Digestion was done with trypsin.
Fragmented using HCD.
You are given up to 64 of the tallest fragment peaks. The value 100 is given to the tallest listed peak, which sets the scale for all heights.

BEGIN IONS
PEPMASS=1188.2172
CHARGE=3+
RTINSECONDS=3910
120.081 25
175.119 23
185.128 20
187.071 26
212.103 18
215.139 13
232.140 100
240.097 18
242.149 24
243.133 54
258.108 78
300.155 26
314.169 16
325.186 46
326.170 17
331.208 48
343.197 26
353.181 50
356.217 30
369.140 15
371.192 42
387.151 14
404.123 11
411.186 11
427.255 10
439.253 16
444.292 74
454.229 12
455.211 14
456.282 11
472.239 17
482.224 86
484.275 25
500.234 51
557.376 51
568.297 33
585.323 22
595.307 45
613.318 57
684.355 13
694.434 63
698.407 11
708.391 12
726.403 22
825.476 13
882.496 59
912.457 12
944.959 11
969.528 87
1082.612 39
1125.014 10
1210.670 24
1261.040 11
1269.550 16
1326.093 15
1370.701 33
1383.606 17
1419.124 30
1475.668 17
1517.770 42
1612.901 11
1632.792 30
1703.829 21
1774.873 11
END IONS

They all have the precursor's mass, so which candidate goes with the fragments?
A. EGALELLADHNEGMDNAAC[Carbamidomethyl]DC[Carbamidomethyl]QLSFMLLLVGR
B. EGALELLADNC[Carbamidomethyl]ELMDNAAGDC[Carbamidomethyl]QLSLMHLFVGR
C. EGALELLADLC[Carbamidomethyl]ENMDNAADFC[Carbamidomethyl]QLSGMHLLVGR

Best fit: C
Counting the matched b and y ions gives 16 for A, 18 for B and 30 for C.

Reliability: 0.99
Assignments: 120.081 F immonium | 175.119 y1 | 185.128 internal AL | 187.071 b2 | 215.139 internal LE-CO | 232.140 y2 | 240.097 b3-H2O | 242.149 internal QL | 243.133 internal LE | 258.108 b3 | 300.155 internal LAD | 314.169 internal ALE | 331.208 y3 | 343.197 a4 | 353.181 b4-H2O | 356.217 internal LEL | 371.192 b4 | 404.123 internal C[Carbamidomethyl]EN | 427.255 internal ALEL | 444.292 y4 | 472.239 a5 | 482.224 b5-H2O | 500.234 b5 | 557.376 y5 | 585.323 a6 | 595.307 b6-H2O | 613.318 b6 | 694.434 y6 | 698.407 a7 | 708.391 b7-H2O | 726.403 b7 | 825.476 y7 | 882.496 y8 | 912.457 b9 | 944.959 y17++ | 969.528 y9 | 1082.612 y10 | 1125.014 y20++ | 1210.670 y11 | 1261.040 y22-NH3++ | 1269.550 y22++ | 1326.093 y23++ | 1370.701 y12 | 1383.606 y24++ | 1419.124 y25++ | 1475.668 y26++ | 1517.770 y13 | 1632.792 y14 | 1703.829 y15 | 1774.873 y16